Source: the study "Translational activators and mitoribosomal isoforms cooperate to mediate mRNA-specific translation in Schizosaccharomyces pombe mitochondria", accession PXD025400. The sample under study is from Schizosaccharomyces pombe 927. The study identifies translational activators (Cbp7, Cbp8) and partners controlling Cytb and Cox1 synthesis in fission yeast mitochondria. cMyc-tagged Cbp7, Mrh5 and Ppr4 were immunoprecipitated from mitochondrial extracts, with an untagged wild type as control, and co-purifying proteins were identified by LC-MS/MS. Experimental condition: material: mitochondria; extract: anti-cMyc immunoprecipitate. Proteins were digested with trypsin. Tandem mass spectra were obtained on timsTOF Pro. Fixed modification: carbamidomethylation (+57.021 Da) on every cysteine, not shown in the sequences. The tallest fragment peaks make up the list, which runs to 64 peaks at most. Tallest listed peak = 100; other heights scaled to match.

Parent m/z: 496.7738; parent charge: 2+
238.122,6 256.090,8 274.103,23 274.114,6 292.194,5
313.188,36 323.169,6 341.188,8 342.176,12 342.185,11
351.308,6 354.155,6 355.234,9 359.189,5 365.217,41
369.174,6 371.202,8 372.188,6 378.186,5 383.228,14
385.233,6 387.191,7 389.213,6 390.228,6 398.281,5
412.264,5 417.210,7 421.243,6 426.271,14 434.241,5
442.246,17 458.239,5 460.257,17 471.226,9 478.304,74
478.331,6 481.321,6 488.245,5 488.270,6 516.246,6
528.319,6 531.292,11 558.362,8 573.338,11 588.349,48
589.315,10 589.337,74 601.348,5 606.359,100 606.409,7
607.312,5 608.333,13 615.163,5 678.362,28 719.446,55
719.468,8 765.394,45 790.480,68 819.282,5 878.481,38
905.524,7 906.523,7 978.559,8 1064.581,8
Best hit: SDAIQLFAK, probability 99%
Molecular formula: C45H73N11O14
Calculated monoisotopic mass: 991.5338 Da
Share of listed intensity explained: 54%
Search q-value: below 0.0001
Protein: Uncharacterized acyltransferase C1851.02 (SPAC1851.02, Q9US20)
Ions assigned: 256.090 [b(3)-H2O], 274.103 [b(3)], 313.188 [int. AIQ], 355.234 [int. IQL], 365.217 [y(3)], 369.174 [b(4)-H2O], 387.191 [b(4)], 426.271 [int. AIQL], 460.257 [int. QLFA], 478.304 [y(4)], 488.270 [parent-NH3^2], 589.337 [y(5)-NH3], 606.359 [y(5)], 719.446 [y(6)], 790.480 [y(7)], 905.524 [y(8)], 906.523 [y(8) M+1]